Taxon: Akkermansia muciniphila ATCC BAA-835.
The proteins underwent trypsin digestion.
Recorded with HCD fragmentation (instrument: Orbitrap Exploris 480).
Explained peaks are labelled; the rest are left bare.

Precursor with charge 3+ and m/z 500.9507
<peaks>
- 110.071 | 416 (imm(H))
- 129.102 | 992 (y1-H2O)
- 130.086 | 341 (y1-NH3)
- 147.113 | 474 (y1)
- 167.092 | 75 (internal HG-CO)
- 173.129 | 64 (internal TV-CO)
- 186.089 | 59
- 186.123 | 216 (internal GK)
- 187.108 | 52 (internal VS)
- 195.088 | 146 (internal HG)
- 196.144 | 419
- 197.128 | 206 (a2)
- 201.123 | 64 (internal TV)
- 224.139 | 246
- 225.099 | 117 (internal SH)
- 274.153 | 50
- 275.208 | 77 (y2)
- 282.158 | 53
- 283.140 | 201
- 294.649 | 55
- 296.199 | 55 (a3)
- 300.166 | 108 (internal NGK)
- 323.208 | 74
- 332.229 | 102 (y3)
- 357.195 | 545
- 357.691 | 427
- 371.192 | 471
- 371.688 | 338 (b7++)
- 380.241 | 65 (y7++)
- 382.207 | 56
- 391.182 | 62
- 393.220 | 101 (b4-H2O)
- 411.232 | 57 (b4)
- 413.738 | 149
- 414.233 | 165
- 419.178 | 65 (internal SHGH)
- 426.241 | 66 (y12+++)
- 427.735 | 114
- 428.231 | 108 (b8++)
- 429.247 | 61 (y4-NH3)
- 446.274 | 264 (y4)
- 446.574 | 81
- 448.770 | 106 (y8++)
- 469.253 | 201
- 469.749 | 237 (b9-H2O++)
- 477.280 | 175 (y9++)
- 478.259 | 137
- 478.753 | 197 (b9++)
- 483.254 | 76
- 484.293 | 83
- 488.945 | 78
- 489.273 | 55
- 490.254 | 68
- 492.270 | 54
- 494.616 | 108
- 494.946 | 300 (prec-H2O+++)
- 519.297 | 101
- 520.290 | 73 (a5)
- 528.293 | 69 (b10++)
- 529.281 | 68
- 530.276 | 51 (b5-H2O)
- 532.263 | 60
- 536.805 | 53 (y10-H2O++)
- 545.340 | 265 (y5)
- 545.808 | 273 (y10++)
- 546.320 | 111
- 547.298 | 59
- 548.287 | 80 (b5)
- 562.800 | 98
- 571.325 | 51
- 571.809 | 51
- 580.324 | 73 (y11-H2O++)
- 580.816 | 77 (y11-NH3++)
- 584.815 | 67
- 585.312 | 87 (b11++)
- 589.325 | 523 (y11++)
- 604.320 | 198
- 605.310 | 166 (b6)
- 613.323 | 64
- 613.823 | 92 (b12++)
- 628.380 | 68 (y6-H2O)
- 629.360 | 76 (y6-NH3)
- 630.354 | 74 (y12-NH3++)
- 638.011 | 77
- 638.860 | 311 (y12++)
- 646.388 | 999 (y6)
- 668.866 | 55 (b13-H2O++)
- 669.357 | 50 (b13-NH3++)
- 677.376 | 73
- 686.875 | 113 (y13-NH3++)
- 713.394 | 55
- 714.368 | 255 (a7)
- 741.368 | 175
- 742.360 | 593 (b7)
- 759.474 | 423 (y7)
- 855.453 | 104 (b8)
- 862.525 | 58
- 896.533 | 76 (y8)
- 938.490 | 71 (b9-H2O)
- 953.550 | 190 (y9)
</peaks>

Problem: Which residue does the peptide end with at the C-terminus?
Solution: K, lysine.

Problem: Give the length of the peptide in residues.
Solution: 14 residues in total.

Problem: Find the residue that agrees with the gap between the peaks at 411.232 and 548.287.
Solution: A gap of 137.055 fits histidine (H), residue mass 137.059.

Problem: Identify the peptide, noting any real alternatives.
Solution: [Gln->pyro-Glu]-QLVSHGHITVNGKK 99%